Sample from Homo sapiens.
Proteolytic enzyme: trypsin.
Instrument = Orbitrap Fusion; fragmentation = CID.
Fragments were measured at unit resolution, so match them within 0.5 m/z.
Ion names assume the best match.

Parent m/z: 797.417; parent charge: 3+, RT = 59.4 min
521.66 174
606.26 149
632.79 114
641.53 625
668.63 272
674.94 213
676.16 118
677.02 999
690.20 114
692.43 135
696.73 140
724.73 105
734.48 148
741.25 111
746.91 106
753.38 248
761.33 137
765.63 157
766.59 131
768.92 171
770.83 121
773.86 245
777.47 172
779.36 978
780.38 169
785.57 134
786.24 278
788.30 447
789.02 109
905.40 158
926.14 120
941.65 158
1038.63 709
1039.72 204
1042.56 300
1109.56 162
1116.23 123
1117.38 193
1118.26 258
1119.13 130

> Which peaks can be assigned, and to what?
753.38 → y5
941.65 → y7 +ST
1038.63 → y8 +P
1109.56 → y9 +A
674.94 → y12^2 +PAA
905.40 → b6
1042.56 → b7 +H
641.53 → b10^2 +PAA
677.02 → b11^2 +A
768.92 → b13^2 +PS
926.14 → b17-H2O^2
1039.72 → y8 M+1

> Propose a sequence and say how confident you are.
(tmtpro)-EQASANHPAAAPSTGSSAK(tmtpro)
Conf.: 99%

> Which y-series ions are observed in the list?
y5, y7, y8, y9 and y12.

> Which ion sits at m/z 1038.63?
Identity of m/z 1038.63: y8 - the last 8 residues (PSTGSSAK), charge 1+.